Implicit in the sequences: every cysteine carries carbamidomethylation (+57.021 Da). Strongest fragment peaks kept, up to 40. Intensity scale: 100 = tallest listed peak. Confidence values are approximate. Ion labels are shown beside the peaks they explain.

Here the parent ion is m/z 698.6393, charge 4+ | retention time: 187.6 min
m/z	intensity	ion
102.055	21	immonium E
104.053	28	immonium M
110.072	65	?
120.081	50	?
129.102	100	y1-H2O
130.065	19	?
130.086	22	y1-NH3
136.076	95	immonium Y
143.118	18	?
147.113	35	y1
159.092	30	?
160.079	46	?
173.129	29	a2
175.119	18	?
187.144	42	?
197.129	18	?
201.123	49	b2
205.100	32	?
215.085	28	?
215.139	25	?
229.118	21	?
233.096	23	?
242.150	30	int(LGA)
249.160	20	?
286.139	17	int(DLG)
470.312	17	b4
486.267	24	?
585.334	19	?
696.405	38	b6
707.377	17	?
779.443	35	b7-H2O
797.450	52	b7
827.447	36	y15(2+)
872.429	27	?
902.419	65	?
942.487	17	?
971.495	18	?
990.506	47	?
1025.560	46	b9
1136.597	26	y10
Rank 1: SIRLPETIDLGALYLSMKDTEKGIK (prob. 90%)
Modified residues: none; Molecular formula: C124H211N31O39S; Calculated mass: 2790.5201 Da; Explained intensity: 50%; Bonds covered: 8 of 24; Protein match: Pleckstrin (PLEK, P08567); Organism: Homo sapiens; Measured neutral mass: 2790.528 Da

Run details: The analysed material came from Homo sapiens. Recorded for this sample: material: peripheral blood mononuclear cells; treatment: untreated control; extract: cytoplasmic proteins; method: LC-MS/MS, Q Exactive. The proteins underwent trypsin digestion. Tandem mass spectra were obtained by HCD.